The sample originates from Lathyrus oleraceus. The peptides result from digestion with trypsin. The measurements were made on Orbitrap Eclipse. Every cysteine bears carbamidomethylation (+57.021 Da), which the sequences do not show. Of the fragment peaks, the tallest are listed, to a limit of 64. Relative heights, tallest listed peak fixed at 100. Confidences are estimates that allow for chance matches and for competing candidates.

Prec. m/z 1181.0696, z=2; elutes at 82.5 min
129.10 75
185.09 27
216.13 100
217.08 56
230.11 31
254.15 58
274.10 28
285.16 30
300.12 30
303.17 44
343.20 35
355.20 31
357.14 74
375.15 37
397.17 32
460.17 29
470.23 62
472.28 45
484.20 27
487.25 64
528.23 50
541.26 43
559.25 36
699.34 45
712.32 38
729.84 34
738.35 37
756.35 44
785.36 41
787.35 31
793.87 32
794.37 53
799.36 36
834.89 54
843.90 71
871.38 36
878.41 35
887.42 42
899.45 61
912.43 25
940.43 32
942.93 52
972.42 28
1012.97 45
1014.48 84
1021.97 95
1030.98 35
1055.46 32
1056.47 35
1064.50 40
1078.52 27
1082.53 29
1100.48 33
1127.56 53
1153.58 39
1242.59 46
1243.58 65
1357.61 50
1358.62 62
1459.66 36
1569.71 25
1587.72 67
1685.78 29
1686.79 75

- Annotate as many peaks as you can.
  216.13 (b2+); 303.17 (b3+); 487.25 (b5+); 699.34 (b7+); 899.45 (b9+); 1014.48 (b10+); 1127.56 (b11+); 1242.59 (b12+); 1357.61 (b13+); 729.84 (b14++); 793.87 (b15++); 1685.78 (b16+); 285.16 (b3-H2O+); 470.23 (b5-NH3+); 942.93 (b18-NH3++); 274.10 (internal SEG); 300.12 (internal SPD); 343.20 (internal GTLA); 375.15 (internal SEGT); 397.17 (internal PSPD); 460.17 (internal DDTQ); 484.20 (internal PSPDS); 528.23 (internal PDSLD); 794.37 (b15++ iso1); 1243.58 (b12+ iso1); 1358.62 (b13+ iso1)

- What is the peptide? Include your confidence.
  SKSPSPDSLDLDDTQVSEGTLAV
Match confidence: 0.99

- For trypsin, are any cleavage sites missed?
  The missed-cleavage count is 1, with no cut after K2.

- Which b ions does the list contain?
  b2, b3, b5, b7, b9, b10, b11, b12, b13, b14, b15 and b16.

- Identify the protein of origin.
  K(+) efflux antiporter 2 (KIW84_033671, A0A9D4XWH9, Pisum sativum), residues 1177 to 1199.

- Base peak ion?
  The signal at m/z 216.13 is annotated b2+: the first 2 residues (SK), charge 1+.